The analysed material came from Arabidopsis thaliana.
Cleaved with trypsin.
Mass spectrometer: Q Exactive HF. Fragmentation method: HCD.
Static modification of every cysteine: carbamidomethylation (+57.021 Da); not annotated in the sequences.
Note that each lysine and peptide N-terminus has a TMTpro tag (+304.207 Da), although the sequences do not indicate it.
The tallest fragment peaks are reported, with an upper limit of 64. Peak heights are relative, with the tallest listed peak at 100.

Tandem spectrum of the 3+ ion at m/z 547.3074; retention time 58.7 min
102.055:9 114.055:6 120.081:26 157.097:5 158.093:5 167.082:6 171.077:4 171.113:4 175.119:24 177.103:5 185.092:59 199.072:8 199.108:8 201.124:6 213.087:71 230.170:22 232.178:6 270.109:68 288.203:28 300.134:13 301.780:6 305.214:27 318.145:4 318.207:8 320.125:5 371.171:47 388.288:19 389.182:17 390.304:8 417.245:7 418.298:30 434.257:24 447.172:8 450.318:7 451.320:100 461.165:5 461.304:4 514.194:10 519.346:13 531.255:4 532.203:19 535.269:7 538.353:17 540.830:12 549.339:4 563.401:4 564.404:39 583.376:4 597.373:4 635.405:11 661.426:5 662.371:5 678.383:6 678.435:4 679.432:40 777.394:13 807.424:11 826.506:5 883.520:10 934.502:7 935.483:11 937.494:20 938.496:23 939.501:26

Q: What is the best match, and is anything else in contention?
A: ELDDLDPSK
How sure: very strong, 98%

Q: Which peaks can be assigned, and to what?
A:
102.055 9 Imm-E
114.055 6 unassigned
120.081 26 unassigned
157.097 5 unassigned
158.093 5 unassigned
167.082 6 unassigned
171.077 4 unassigned
171.113 4 unassigned
175.119 24 unassigned
177.103 5 unassigned
185.092 59 unassigned
199.072 8 unassigned
199.108 8 unassigned
201.124 6 unassigned
213.087 71 unassigned
230.170 22 unassigned
232.178 6 unassigned
270.109 68 unassigned
288.203 28 unassigned
300.134 13 unassigned
301.780 6 unassigned
305.214 27 intact tag
318.145 4 unassigned
318.207 8 y3 2+
320.125 5 unassigned
371.171 47 unassigned
388.288 19 unassigned
389.182 17 unassigned
390.304 8 unassigned
417.245 7 unassigned
418.298 30 unassigned
434.257 24 b1
447.172 8 unassigned
450.318 7 unassigned
451.320 100 y1
461.165 5 unassigned
461.304 4 unassigned
514.194 10 unassigned
519.346 13 a2
531.255 4 unassigned
532.203 19 unassigned
535.269 7 unassigned
538.353 17 y2
540.830 12 unassigned
549.339 4 unassigned
563.401 4 unassigned
564.404 39 unassigned
583.376 4 unassigned
597.373 4 unassigned
635.405 11 y3
661.426 5 unassigned
662.371 5 b3
678.383 6 unassigned
678.435 4 unassigned
679.432 40 unassigned
777.394 13 b4
807.424 11 unassigned
826.506 5 unassigned
883.520 10 unassigned
934.502 7 unassigned
935.483 11 unassigned
937.494 20 unassigned
938.496 23 unassigned
939.501 26 unassigned